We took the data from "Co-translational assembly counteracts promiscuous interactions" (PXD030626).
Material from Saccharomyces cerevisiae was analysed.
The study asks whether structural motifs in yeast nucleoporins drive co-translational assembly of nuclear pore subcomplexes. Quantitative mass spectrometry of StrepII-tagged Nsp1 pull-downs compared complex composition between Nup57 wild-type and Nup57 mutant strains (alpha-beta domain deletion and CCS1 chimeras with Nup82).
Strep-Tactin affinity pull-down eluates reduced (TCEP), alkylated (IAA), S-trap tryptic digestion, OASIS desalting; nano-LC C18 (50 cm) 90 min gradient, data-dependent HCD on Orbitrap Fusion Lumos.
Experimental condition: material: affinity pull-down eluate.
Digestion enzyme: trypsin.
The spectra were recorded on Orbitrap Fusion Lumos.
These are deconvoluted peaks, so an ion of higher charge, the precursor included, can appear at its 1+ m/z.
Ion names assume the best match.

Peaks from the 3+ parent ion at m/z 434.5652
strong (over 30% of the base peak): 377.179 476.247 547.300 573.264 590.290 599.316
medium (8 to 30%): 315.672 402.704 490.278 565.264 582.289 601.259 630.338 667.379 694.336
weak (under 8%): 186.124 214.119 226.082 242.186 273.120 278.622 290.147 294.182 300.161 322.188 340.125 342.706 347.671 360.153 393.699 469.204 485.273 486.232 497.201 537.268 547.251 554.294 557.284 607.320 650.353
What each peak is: 186.124 = int(NV-CO); 214.119 = int(NV); 242.186 = b2; 273.120 = y2-NH3; 290.147 = y2; 300.161 = b5++; 360.153 = y3-NH3; 377.179 = y3; 476.247 = y4; 485.273 = b4; 486.232 = int(KENN); 573.264 = y5-NH3; 582.289 = b5-NH3; 590.290 = y5; 599.316 = b5
Candidate: LKENNINVSDR
Conf.: 0.99
Formula: C53H92N18O20
Calculated mass: 1300.6735 Da
Error: +0.2 ppm